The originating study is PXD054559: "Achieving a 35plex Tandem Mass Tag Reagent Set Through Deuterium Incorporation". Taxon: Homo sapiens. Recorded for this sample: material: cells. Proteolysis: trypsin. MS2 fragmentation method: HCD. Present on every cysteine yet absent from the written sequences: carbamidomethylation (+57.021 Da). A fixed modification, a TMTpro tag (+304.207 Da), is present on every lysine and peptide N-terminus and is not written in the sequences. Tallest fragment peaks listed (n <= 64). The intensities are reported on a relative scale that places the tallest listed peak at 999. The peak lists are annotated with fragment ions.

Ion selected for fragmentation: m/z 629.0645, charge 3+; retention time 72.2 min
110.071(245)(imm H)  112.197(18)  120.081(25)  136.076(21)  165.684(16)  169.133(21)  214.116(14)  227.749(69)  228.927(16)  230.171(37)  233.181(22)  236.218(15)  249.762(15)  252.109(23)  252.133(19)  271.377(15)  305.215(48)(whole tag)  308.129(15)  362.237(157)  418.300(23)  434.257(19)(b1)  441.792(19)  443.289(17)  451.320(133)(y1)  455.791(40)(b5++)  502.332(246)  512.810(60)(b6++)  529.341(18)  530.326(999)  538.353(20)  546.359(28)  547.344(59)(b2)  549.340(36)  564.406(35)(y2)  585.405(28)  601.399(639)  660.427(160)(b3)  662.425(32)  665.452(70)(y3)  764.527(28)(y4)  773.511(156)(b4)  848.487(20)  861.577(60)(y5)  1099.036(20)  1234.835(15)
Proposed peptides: {"ELILHNPVTLK": "99%"}
Chemical formula: C75[13C]14H151N17[15N]4O22 | Intensity explained: 29% | Cleavages seen: 10 of 10 | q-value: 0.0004 | Protein: Probable ATP-dependent RNA helicase DDX56 (DDX56, Q9NY93) | Measured neutral mass: 1884.172 Da | Order not fixed by the main ion series: none